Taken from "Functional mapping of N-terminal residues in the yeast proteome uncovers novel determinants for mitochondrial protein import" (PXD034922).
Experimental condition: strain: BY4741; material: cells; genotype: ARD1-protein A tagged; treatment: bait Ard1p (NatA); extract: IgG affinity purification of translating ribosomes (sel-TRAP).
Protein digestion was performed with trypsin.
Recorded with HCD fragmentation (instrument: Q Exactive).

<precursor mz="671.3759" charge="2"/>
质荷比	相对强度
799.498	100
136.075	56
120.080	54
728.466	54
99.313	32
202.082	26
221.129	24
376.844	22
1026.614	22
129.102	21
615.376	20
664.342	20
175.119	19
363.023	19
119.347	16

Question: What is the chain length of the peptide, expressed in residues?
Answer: 12 residues in total.

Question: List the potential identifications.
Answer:
1) NSNNLAIVELVR (confident, 99%)

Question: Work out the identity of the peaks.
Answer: 175.119 -> y1 | 615.376 -> y5 | 728.466 -> y6 | 799.498 -> y7 | 1026.614 -> y9 | 202.082 -> b2

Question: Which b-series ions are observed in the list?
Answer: b2.

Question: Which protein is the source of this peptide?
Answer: Pre-mRNA-splicing helicase BRR2 (BRR2, P32639), residues 618 to 629.

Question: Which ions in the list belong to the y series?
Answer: y1, y5, y6, y7 and y9.

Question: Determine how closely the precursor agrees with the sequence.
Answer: Theoretical m/z 671.3779; mass error -3.0 ppm.